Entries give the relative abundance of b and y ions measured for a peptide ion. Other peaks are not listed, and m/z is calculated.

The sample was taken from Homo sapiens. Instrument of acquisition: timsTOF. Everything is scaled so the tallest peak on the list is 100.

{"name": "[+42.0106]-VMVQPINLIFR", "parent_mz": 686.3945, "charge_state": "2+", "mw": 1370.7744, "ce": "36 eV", "peaks": {"273.127": [43, "b2"], "372.195": [100, "b3"], "435.271": [44, "y3"], "500.254": [47, "b4"], "548.355": [85, "y4"], "662.398": [59, "y5"], "775.482": [51, "y6"], "872.535": [58, "y7"], "1000.594": [60, "y8"], "1099.662": [38, "y9"], "1230.703": [36, "y10"]}}

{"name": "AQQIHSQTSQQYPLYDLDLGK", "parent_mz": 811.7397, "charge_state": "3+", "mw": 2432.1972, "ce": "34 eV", "peaks": {"432.245": [18, "y4"], "491.241": [39, "b9++"], "517.282": [35, "y9++"], "545.329": [33, "y5"], "555.270": [20, "b10++"], "578.305": [26, "b5"], "598.814": [22, "y10++"], "619.300": [100, "b11++"], "660.356": [18, "y6"], "665.337": [43, "b6"], "700.831": [50, "b12++"], "793.395": [14, "b7"], "823.420": [10, "y7"], "894.443": [29, "b8"], "936.504": [21, "y8"], "981.475": [16, "b9"], "1033.556": [51, "y9"], "1109.533": [11, "b10"], "1196.620": [36, "y10"], "1237.592": [14, "b11"], "1324.678": [15, "y11"], "1400.655": [16, "b12"]}}

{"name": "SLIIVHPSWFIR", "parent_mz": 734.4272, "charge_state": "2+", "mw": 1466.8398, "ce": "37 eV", "peaks": {"314.207": [36, "b3"], "427.292": [28, "b4"], "435.271": [20, "y3"], "526.360": [63, "b5"], "663.419": [50, "b6"], "805.436": [100, "y6"], "847.504": [24, "b8"], "942.494": [19, "y7"], "1033.583": [17, "b9"], "1041.563": [29, "y8"], "1154.647": [11, "y9"], "1180.651": [28, "b10"], "1267.731": [16, "y10"]}}